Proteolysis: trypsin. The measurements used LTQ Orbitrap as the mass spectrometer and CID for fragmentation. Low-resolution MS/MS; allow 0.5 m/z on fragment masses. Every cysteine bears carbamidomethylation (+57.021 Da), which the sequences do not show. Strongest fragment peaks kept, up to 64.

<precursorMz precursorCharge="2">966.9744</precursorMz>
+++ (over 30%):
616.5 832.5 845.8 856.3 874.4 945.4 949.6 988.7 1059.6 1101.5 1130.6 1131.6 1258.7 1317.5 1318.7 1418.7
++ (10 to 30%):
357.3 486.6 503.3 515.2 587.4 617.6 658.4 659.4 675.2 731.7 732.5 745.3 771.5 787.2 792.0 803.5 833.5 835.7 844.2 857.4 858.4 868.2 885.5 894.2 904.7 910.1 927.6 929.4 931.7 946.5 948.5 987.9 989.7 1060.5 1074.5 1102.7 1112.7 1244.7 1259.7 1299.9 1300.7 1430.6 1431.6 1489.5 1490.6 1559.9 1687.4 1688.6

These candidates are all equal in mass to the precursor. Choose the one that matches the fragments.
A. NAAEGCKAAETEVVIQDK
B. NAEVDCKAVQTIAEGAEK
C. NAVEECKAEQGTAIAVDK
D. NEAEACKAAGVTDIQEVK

Answer D: NEAEACKAAGVTDIQEVK.

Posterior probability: 99%
Marked peaks:
1130.6  y11
1059.6  y10
845.8  y16(2+)
832.5  y7
988.7  y9
945.4  b9
1131.6  y11 13C
616.5  y5
1317.5  b13
1258.7  y12
874.4  b8
1101.5  b11
1318.7  b13 13C
856.3  b8-H2O
1418.7  y13
675.2  b6
989.7  y9 13C
745.3  y14(2+)
503.3  y4
1060.5  y10 13C
357.3  y3-H2O
1259.7  y12 13C
910.1  y17(2+)
946.5  b9 13C
617.6  y5 13C
515.2  b5
833.5  y7 13C
1102.7  b11 13C
1430.6  b14